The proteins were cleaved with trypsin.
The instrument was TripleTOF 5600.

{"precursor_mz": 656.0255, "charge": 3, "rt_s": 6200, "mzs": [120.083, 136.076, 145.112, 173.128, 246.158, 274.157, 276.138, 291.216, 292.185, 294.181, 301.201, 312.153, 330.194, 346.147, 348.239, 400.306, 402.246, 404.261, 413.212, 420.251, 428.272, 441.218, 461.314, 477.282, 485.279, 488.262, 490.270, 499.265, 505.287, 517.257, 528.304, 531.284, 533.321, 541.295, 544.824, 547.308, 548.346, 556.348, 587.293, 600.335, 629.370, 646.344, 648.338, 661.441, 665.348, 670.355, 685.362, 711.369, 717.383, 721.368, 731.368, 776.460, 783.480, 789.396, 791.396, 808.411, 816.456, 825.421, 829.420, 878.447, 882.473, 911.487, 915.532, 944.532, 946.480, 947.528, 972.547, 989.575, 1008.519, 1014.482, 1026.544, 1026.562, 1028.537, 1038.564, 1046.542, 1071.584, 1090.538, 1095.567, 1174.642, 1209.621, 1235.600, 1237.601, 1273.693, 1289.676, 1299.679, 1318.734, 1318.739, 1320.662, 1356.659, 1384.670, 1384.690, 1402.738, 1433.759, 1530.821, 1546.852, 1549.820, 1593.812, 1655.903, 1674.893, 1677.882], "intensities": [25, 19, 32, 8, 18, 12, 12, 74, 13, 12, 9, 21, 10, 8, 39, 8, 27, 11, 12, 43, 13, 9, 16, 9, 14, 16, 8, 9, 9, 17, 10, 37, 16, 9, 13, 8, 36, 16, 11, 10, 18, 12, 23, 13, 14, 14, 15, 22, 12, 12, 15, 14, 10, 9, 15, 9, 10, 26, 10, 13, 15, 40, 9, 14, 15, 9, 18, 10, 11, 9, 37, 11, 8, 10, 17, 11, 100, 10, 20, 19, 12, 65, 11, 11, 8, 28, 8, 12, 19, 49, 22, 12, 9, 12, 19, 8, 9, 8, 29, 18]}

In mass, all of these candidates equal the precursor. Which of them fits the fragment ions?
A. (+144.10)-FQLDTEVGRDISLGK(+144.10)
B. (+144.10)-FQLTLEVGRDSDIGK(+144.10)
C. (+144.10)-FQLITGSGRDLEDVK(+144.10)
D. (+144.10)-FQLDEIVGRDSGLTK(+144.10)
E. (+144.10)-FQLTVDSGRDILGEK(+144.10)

A, peptide (+144.10)-FQLDTEVGRDISLGK(+144.10).

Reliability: almost certain, 99%
What each peak is: {"immonium F": 120.08, "y1": 291.22, "y2": 348.24, "y3": 461.31, "b3": 533.32, "y9^2+": 544.82, "y4": 548.35, "b9-17^2+": 587.29, "y10-18^2+": 600.34, "b4": 648.34, "y5": 661.44, "y12^2+": 717.38, "b5-18": 731.37, "y6": 776.46, "b14-18^2+": 829.42, "b6": 878.45, "y7-17": 915.53, "y8-17": 972.55, "y8": 989.58, "y11": 1318.74, "y12": 1433.76, "y13": 1546.85, "y14": 1674.89}